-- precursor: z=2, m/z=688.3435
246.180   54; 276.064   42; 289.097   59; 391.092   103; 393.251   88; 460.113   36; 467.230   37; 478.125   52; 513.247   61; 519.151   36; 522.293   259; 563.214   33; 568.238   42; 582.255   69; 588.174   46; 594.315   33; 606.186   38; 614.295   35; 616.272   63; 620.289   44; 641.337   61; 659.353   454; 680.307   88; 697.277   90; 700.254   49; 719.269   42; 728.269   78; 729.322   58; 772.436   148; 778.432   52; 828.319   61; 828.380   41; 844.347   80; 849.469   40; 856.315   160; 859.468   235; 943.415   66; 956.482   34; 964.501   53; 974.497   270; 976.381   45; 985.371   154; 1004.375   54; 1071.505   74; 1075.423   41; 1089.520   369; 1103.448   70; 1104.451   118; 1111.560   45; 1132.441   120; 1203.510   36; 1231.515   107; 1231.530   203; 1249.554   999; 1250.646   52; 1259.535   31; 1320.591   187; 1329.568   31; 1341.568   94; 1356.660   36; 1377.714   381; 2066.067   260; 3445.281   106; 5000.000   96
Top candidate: YTFDAAINHPAR
Assignment confidence: fairly confident
Modified residues: none; Chemical formula: C62H90N18O18; Calculated monoisotopic mass: 1374.6680 Da; Mass error: +3.2 ppm; Explained intensity: 3%; Bond coverage: 5 of 11; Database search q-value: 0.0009
Fragment matches: y5 594.315 | y7 +AI 778.432 | y8 +A 849.469 | y9 +D 964.501 | y10 +F 1111.560

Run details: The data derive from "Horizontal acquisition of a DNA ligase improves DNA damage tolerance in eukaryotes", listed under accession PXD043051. The analysed material came from Adineta vaga. Sample details: material: whole animal soluble protein extract. Digestion protease: trypsin. Which instrument? timsTOF Pro.